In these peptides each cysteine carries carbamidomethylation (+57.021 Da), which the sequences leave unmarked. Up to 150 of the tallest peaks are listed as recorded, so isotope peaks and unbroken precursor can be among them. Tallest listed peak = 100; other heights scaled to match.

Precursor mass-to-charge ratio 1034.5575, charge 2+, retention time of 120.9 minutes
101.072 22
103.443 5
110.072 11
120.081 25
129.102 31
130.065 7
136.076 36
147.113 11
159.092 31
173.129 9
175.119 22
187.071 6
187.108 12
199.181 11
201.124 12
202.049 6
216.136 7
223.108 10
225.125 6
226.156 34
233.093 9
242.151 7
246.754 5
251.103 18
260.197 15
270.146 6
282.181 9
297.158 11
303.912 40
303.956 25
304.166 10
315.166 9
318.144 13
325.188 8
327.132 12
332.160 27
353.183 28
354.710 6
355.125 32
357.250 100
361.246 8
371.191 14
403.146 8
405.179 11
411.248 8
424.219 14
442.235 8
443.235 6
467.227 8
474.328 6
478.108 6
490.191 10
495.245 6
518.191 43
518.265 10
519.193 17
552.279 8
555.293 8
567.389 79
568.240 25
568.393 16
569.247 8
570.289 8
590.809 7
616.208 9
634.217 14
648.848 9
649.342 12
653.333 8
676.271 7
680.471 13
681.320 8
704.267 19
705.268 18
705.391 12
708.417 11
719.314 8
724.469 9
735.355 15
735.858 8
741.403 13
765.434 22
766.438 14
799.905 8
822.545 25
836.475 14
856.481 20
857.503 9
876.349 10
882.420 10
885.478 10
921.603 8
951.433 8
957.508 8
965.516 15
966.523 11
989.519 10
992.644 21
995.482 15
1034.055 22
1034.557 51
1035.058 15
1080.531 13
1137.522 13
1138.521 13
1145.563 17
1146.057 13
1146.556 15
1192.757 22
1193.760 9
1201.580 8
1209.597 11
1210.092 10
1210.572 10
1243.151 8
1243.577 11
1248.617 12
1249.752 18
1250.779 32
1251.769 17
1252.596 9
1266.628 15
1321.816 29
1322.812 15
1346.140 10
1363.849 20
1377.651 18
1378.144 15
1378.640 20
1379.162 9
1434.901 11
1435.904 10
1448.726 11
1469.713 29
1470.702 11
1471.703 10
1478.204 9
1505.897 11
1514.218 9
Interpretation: GTDECAIESIAVAAIPIPKL (confident, 99%)
Modifications: only the fixed ones
Formula: C91H154N22O30S
Calculated monoisotopic mass: 2067.0922 Da
Error: +4.0 ppm
Protein match: Dipeptidyl peptidase 1 (Ctsc, P97821)
Position in protein: 443-462
Taxon: Mus musculus
Measured neutral mass: 2067.100 Da
Order not fixed by the main ion series: G1-E4, C5-A6, S9-I10, P16-I17, K19-L20
Peak labels:
357.25 y3
567.39 y5
1034.56 precursor^2
1321.82 y13
822.55 y8
1192.76 y12
992.64 y10
568.39 y5 isotope
260.20 y2
1035.06 precursor^2 isotope
1322.81 y13 isotope
634.22 b6
680.47 y6
1434.90 y14
1435.90 y14 isotope
876.35 b8
282.18 internal-AIP
616.21 b6-18
1193.76 y12 isotope
403.15 b4
921.60 y9
242.15 internal-AVA

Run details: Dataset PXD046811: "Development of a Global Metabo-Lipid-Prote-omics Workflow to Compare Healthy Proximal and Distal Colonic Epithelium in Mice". Origin (species): Mus musculus. Recorded for this sample: genotype: wild type; health: healthy. Cleavage enzyme: trypsin. Data were collected with HCD fragmentation on Q Exactive HF-X.